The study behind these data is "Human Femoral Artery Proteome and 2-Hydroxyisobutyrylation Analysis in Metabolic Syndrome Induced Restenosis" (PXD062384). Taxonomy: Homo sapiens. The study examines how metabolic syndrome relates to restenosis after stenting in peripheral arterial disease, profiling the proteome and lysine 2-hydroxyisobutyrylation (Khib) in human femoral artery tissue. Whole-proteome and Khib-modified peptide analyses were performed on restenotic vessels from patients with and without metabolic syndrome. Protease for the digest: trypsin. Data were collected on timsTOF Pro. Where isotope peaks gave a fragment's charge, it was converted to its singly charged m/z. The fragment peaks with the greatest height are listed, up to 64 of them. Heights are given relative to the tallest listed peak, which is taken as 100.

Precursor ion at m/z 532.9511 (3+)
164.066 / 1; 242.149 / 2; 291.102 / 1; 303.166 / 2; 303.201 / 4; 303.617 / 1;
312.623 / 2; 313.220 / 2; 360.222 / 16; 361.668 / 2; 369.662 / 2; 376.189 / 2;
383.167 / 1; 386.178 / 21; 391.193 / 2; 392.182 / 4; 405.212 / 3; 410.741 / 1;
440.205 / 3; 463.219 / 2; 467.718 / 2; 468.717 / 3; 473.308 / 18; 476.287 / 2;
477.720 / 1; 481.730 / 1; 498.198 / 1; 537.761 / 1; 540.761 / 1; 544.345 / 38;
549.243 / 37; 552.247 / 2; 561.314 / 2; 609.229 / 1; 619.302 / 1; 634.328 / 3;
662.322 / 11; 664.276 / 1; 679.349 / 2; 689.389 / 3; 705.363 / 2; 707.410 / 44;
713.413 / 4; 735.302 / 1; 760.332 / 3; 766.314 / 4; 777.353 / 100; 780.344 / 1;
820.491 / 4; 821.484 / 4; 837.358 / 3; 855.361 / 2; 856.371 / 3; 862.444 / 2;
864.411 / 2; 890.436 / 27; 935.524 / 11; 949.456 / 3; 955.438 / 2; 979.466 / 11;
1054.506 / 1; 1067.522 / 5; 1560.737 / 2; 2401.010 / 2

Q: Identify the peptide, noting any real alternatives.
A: RNDYLDIYAIGVGK [firm]

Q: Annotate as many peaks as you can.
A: {"y3+": 303.201, "y4+": 360.222, "y5+": 473.308, "y6+": 544.345, "y7+": 707.410, "y8+": 820.491, "y9+": 935.524, "b3+": 386.178, "b4+": 549.243, "b5+": 662.322, "b6+": 777.353, "b7+": 890.436, "b6-NH3+": 760.332, "a5+": 634.328, "a7+": 862.444, "int. AIG": 242.149, "int. DYL": 392.182, "int. YAIG": 405.212, "int. DIYA": 463.219}

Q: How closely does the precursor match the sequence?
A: Referenced to the computed m/z of 532.9509, the error is +0.4 ppm.

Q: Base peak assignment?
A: m/z 777.353 = b6+; the first 6 residues (RNDYLD), charge 1+.

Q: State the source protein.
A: Complement C2 (C2, P06681), residues 402 to 415.